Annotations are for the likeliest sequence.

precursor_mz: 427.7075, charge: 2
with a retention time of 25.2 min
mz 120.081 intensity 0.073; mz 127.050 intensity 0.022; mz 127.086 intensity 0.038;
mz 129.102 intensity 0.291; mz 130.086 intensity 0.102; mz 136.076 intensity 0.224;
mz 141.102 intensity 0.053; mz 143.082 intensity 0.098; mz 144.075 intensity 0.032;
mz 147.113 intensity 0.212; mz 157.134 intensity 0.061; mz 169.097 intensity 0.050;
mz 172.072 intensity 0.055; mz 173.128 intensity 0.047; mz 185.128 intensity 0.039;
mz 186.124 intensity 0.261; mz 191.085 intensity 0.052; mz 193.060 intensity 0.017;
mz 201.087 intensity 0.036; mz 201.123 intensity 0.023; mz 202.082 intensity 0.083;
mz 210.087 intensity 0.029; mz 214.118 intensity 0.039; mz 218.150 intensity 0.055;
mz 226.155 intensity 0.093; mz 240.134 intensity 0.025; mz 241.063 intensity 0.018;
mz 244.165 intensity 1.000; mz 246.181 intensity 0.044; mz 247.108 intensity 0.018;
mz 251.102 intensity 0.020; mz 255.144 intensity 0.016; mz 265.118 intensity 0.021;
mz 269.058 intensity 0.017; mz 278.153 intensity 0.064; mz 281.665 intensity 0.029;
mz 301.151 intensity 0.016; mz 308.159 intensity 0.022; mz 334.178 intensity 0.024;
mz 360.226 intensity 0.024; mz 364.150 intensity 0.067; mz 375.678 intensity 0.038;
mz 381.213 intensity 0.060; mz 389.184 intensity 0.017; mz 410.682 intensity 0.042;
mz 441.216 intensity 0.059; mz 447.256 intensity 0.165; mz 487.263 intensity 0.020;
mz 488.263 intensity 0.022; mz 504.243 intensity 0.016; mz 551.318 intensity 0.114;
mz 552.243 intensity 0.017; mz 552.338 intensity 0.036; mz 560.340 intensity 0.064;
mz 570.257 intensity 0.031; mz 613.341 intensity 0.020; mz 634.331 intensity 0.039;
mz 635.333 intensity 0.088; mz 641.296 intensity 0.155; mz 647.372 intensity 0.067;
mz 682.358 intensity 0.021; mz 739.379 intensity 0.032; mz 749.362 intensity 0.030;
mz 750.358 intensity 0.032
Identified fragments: y1 147.113 | y2 278.153 | y3 441.216 | y4 570.257 | y5 641.296 | b2 214.118 | y1-H2O 129.102 | y1-NH3 130.086 | y4-H2O 552.243 | a2 186.124 | internal AEY 364.150 | Y immonium 136.076
Matches:
#1 NVAEYMK: very likely
Theoretical neutral mass: 853.4004 Da
Precursor mass error: +0.1 ppm
Precursor neutral mass: 853.400 Da
Order not shown by the fragments: N1-V2

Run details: The sample: organism: Metallosphaera javensis and Candidatus Micrarchaeota ARM-1; material: whole cells; treatment: co-culture with symbiont ARM-1. Enzyme: trypsin. Fragmentation was carried out by HCD, with Orbitrap Exploris 480 as the instrument.